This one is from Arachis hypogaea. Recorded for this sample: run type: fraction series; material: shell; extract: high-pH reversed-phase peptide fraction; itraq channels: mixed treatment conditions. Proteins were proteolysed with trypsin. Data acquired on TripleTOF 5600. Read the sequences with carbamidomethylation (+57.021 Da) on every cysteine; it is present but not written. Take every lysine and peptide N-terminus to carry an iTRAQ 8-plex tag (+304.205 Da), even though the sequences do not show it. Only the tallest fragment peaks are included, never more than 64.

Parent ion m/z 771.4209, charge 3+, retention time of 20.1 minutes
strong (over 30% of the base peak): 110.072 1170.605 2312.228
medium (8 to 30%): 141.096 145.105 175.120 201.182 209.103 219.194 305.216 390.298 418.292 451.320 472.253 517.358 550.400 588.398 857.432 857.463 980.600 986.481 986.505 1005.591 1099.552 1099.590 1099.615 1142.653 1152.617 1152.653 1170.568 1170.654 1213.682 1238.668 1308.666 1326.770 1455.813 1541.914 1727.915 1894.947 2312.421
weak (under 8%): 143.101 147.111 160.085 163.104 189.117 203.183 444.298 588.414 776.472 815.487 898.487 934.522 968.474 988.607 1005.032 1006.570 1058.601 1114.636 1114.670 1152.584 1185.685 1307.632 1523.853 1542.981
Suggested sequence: IVATSGTAHALESANIPAER
ID confidence: 0.99
Alternatives: none found
Mods: only the fixed ones | Formula: C92[13C]7H166N29[15N]O33 | Calculated mass: 2311.2439 Da | Mass error: -1.3 ppm | Backbone bonds with an ion: 12 of 19 | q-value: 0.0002 | Measured neutral mass: 2311.241 Da
Peak labels: 110.07 = imm. H, 175.12 = y1, 209.10 = internal AH, 390.30 = a1, 418.29 = b1, 472.25 = y4, 517.36 = b2, 588.40 = b3, 776.47 = b5, 815.49 = b6-H2O, 857.43 = y8, 968.47 = y9-H2O, 986.48 = y9, 1005.59 = b8, 1099.59 = y10, 1142.65 = b9, 1152.58 = y11-H2O, 1170.61 = y11, 1185.69 = a10, 1213.68 = b10, 1326.77 = b11, 1455.81 = b12, 1727.92 = b15, 1894.95 = y19, 2312.23 = precursor